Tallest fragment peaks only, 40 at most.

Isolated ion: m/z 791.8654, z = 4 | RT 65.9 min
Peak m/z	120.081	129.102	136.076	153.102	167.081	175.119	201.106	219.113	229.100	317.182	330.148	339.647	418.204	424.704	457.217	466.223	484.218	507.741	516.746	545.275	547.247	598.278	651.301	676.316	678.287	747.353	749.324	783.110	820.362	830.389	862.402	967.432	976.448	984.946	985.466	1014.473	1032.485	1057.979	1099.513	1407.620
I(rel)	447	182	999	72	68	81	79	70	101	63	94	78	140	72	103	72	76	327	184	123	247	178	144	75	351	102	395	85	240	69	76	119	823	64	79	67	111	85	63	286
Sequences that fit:
1. IGC[+71.0371]M[+15.9949]IAATTTYPMTSKPEDVFAAMENER 0.90
From protein: Aryl-phospho-beta-D-glucosidase BglH (bglH, P40740) | Position in protein: 228-255 | Species: Bacillus subtilis | Neutral mass: 3163.432 Da
Fragment assignments: 136.076 Y immonium, 976.448 y17^2, 120.081 F immonium, 749.324 y6, 678.287 y5, 1407.620 y12, 547.247 y4, 820.362 y7, 651.301 y17^3, 418.204 y3, 545.275 int PMTSK, 967.432 y8, 1032.485 b10-H2O, 747.353 b7, 229.100 int PM, 330.148 int PMT, 1057.979 y18^2, 175.119 y1, 201.106 int PM-CO, 339.647 y5^2, 484.218 y8^2, 862.402 y15^2, 676.316 b6, 153.102 b2-H2O, 219.113 int FA, 830.389 y22^3, 1099.513 b20^2, 317.182 int TSK

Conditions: The sample material stems from Bacillus subtilis subsp. subtilis str. 168. Conditions of this sample: strain: 168; material: cell debris (insoluble fraction); treatment: in-cell crosslinking with DSSO; fraction: SCX 2, SEC 6. Peptides were produced with trypsin as the protease. Instrument for these spectra: Q Exactive HF.